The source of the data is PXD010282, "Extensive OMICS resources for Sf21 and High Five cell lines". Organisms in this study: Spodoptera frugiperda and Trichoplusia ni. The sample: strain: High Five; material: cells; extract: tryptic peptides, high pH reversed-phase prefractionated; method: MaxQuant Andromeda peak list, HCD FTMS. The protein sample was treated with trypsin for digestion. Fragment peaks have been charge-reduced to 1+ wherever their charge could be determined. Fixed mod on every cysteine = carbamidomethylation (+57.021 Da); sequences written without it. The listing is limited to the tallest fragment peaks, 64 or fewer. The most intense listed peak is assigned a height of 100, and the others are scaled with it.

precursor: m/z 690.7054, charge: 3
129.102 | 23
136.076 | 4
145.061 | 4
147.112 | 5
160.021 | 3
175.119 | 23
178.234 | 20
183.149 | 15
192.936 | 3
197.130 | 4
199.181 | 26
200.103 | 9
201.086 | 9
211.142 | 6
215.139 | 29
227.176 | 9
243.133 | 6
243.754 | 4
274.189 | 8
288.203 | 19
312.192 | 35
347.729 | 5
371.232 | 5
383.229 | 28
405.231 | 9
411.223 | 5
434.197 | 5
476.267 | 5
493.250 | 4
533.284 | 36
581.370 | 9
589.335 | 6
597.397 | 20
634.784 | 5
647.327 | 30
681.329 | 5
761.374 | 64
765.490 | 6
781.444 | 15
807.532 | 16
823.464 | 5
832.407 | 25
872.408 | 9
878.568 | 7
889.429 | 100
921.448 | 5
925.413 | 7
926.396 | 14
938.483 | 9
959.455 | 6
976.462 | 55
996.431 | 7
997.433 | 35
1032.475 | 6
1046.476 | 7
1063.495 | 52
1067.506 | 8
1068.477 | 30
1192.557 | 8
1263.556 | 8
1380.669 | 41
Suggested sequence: IIKLEPIAESSGANNGAMVR
P(correct): 99%
Lower-ranked matches: none
Elemental formula: C88H152N26O29S; Monoisotopic mass: 2069.0939 Da; Explained intensity: 60%; Organism: Trichoplusia ni
Peaks accounted for: 145.061 int SG, 175.119 y1, 183.149 int PI-28, 199.181 a2, 201.086 int AE, 211.142 int PI, 215.139 int LE-28, 227.176 b2, 243.133 int LE, 274.189 y2, 347.729 b6^2+, 405.231 y3, 411.223 int EPIA, 476.267 y4, 533.284 y5, 597.397 b5, 647.327 y6, 761.374 y7, 807.532 b7, 832.407 y8, 872.408 y9-17, 878.568 b8, 889.429 y9, 976.462 y10, 1046.476 y11-17, 1063.495 y11, 1263.556 y13